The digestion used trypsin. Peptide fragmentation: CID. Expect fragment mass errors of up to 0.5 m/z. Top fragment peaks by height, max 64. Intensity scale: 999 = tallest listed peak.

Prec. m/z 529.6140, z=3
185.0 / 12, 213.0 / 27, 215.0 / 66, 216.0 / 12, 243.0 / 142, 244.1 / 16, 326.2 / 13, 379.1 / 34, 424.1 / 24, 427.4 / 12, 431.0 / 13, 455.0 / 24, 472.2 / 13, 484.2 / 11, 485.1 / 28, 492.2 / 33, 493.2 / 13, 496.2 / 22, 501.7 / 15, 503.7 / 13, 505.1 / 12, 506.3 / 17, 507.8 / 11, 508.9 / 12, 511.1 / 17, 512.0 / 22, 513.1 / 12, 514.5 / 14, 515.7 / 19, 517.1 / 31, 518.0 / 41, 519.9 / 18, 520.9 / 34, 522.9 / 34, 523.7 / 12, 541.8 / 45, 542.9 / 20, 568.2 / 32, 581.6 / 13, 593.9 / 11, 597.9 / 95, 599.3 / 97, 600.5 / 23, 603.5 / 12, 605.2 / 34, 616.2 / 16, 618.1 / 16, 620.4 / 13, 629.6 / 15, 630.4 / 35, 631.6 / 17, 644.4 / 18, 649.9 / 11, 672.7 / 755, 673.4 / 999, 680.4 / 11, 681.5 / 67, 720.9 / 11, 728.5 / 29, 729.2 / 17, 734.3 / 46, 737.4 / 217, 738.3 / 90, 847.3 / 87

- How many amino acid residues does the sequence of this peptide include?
  13 amino acid residues.

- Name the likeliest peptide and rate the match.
  IEFDICYTSVLKR 0.99

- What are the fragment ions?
  y9++ (541.8), y10++ +D (599.3), y11++ +F (672.7), y12++ +E (737.4), b2+ +IE (243.0)

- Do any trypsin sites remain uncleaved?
  missed=1; after K12.